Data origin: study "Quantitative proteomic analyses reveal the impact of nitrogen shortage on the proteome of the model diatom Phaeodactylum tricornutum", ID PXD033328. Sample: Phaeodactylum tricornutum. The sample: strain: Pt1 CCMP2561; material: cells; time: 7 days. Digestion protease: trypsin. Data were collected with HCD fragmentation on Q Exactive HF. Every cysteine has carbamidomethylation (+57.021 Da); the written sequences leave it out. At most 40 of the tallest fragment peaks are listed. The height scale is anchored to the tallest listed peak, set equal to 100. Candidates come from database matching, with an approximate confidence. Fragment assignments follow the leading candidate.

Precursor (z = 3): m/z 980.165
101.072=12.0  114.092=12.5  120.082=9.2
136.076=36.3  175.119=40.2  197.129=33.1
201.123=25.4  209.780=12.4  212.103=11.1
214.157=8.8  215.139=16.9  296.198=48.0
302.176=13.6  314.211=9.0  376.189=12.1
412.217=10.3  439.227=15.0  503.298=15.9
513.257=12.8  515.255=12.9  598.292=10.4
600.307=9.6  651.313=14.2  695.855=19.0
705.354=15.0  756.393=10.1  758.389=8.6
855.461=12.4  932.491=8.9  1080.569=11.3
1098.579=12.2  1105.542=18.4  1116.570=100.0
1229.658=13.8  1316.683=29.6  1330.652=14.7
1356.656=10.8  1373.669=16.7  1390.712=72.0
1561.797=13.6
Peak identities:
| m/z | ion |
|---|---|
| 101.072 | immonium Q |
| 120.082 | immonium F |
| 136.076 | immonium Y |
| 175.119 | y1 |
| 197.129 | b2-H2O |
| 201.123 | int TV |
| 215.139 | b2 |
| 296.198 | b3-H2O |
| 314.211 | b3 |
| 439.227 | y3 |
| 651.313 | y5 |
| 695.855 | y12 2+ |
| 758.389 | b7 |
| 1080.569 | y9 |
| 1373.669 | y12-NH3 |
| 1390.712 | y12 |
Candidate sequences: {"LTVLSDEQSEYIGIPVNGPFKPDTYR": 0.90}
Mods: none; Elemental formula: C133H204N32O43; Calculated monoisotopic mass: 2937.4760 Da; Share of listed intensity explained: 49%; Backbone bonds with an ion: 8 of 25; Source protein: Adenosylhomocysteinase (PHATRDRAFT_18319, B7FT14); Position in protein: 455-480; Precursor neutral mass: 2937.473 Da; Stretches of unproven order: L1-T2, L4-E7, Q8-I14, P15-N17, G18-K21, P22-D23, T24-Y25